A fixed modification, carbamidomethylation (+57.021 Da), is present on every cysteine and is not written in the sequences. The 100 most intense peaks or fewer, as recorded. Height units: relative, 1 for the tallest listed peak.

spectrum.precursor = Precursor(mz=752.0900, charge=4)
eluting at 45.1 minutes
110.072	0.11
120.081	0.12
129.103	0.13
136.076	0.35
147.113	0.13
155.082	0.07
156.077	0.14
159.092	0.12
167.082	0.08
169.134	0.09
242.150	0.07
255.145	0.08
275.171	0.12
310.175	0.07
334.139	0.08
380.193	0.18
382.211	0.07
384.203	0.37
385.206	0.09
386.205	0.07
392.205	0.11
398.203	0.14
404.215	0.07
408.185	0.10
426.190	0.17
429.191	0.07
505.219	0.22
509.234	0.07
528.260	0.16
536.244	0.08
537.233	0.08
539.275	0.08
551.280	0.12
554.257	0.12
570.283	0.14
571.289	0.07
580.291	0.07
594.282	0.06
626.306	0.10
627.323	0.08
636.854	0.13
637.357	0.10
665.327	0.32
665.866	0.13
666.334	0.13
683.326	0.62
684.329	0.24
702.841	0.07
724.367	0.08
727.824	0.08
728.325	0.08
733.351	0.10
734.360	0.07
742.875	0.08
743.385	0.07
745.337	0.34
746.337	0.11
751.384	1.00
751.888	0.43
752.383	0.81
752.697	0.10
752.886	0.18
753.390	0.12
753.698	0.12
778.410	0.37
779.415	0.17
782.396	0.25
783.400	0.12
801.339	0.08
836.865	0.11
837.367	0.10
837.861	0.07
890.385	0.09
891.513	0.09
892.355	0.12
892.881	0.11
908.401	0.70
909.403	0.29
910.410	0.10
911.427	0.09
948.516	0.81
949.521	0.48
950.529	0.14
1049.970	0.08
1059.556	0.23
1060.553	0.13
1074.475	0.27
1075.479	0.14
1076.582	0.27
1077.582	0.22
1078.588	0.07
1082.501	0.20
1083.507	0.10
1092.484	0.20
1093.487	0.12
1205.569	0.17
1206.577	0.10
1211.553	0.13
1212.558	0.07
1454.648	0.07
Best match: KGELSDDYPSLQAM(ox)GWEGNEVGSFHVH
Confidence in the match: 99%
PTMs: oxidation on M14 | Intensity explained: 40% | Organism: Homo sapiens | Neutral mass: 3004.331 Da | Order taken from the database: K1-D7, P9-S10, G15-W16, G18-N19
Fragment matches: y1 at 156.08; y2 at 255.15; y3 at 392.21; y4 at 539.28; y5 at 626.31; y6 at 683.33; y7 at 782.40; y8 at 911.43; y10 at 1082.50; y11 at 1211.55; y13 at 1454.65; y13 2+ at 727.82; y14 2+ at 801.34; y15 2+ at 836.87; b7 at 745.34; b8 at 908.40; b10 at 1092.48; b11 at 1205.57; b13 2+ at 702.84; b8-H2O at 890.39; b10-H2O at 1074.48; b11-H2O 2+ at 594.28; int LQ at 242.15; int FHV at 384.20; int GSFH at 429.19; imm. H at 110.07; imm. F at 120.08; imm. Y at 136.08; imm. W at 159.09; int FHV iso1 at 385.21; y6 iso1 at 684.33; y13 2+ iso1 at 728.33; b7 iso1 at 746.34; y7 iso1 at 783.40; y15 2+ iso1 at 837.37; b8 iso1 at 909.40; b8 iso2 at 910.41; b10-H2O iso1 at 1075.48; y10 iso1 at 1083.51; b10 iso1 at 1093.49; b11 iso1 at 1206.58; y11 iso1 at 1212.56

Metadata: Organism: Homo sapiens. Precursor fragmentation: HCD.